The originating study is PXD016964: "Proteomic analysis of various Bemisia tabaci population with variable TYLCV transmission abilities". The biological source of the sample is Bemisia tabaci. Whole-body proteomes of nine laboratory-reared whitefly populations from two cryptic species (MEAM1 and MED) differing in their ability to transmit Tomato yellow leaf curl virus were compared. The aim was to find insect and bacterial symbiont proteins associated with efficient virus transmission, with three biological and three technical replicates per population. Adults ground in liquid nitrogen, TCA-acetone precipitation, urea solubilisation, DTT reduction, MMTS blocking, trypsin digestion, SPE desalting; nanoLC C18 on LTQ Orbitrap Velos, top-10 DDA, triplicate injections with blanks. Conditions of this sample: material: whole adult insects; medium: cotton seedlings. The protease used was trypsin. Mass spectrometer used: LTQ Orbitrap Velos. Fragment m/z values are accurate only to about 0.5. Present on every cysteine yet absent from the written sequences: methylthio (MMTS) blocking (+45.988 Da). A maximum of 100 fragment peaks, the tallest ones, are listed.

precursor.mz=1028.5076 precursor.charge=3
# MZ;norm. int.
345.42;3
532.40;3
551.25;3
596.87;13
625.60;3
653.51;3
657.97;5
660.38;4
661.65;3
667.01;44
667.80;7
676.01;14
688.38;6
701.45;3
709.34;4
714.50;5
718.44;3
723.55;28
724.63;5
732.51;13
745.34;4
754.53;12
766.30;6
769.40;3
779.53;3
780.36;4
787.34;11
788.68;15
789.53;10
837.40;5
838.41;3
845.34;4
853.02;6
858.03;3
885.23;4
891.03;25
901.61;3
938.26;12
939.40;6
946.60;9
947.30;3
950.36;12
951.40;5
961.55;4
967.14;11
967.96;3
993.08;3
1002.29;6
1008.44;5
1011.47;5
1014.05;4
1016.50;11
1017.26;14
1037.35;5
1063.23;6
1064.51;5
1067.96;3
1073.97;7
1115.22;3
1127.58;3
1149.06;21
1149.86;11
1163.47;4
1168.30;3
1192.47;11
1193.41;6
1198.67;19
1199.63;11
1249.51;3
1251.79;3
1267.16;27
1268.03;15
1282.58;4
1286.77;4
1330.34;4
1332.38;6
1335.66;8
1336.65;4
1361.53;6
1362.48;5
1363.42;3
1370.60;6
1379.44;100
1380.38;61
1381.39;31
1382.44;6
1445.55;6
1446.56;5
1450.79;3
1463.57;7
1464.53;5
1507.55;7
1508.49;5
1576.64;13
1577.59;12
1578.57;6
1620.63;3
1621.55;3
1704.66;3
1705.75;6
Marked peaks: 709.34 (y6), 766.30 (y7 +G), 837.40 (y8 +A), 938.26 (y9 +T), 1037.35 (y10 +V), 1282.58 (y12 +NM), 1379.44 (y13 +P), 1507.55 (y14 +K), 754.53 (y14^2+), 1620.63 (y15 +L), 946.60 (y18^2+ +GTL), 1149.06 (y21^2+ +YLE), 1198.67 (y22^2+ +V), 1267.16 (y23^2+ +H), 1335.66 (y24^2+ +H), 891.03 (y24^3+), 967.14 (y26^3+ +ND), 551.25 (b5), 787.34 (b7 +HV), 950.36 (b8 +Y), 1192.47 (b10 +LE), 596.87 (b10^2+), 1249.51 (b11 +G), 676.01 (b12^2+ +T), 1463.57 (b13 +L), 732.51 (b13^2+), 1576.64 (b14 +L), 788.68 (b14^2+), 853.02 (b15^2+ +K), 667.01 (b12-18^2+), 838.41 (y8 iso1), 939.40 (y9 iso1), 951.40 (b8 iso1), 1193.41 (b10 iso1), 1380.38 (y13 iso1), 1464.53 (b13 iso1), 1508.49 (y14 iso1), 1577.59 (b14 iso1), 1621.55 (y15 iso1)
Peptide matches: {"ALNDHHVYLEGTLLKPNMVTAGQSCPTK": "99%"}
Elemental formula: C133H215N37O41S3
Share of listed intensity explained: 61%
Bond coverage: 18 of 27
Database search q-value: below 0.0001
Order not fixed by the main ion series: A1-L2, N3-D4, L9-E10, N17-M18, Q23-K28